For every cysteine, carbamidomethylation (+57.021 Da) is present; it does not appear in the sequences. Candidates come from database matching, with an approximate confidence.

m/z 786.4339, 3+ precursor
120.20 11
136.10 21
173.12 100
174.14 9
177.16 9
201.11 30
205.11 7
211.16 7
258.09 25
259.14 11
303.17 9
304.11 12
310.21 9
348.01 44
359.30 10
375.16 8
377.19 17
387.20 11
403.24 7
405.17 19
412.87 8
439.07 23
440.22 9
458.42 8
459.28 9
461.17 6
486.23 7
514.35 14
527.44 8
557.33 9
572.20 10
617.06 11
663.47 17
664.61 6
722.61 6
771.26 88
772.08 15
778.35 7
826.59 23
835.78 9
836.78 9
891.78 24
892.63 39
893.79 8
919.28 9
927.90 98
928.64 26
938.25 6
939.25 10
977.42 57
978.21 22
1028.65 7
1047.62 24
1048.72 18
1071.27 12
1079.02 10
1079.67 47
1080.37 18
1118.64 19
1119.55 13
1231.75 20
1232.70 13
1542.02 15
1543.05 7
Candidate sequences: {"TVGFVANQPLVLAGVLDSDASRK": "99%"}
Elemental formula: C104H173N29O33
Calculated mass: 2356.2751 Da
Mass error: +2.0 ppm
Share of listed intensity explained: 55%
Bond coverage: 13 of 22
Neutral mass: 2356.280 Da
Residues the ladder does not order: T1-V2, A6-Q8, L10-V11, G14-L16, S18-D19, A20-S21, R22-K23
Annotated peaks:
120.20 imm F
173.12 a2
201.11 b2
258.09 b3
303.17 y2
377.19 a4
387.20 b4-H2O
405.17 b4
461.17 y4
486.23 b5-H2O
514.35 b10 2+ or y15 3+
557.33 b6-H2O or y16 3+
663.47 y6
664.61 y6 M+1
722.61 y14 2+
771.26 y15 2+
778.35 y7
927.90 y18 2+
977.42 y19 2+
1047.62 y10
1048.72 y10 M+1
1079.02 y21 2+
1118.64 y11
1119.55 y11 M+1
1231.75 y12
1232.70 y12 M+1

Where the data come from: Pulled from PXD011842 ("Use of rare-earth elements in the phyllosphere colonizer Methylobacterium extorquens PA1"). Derived from Methylorubrum extorquens PA1. Conditions of this sample: strain: PA1; material: bacterial cells. Protease: trypsin. Run on Orbitrap Fusion, fragmented with HCD. Low-resolution MS/MS; allow 0.5 m/z on fragment masses.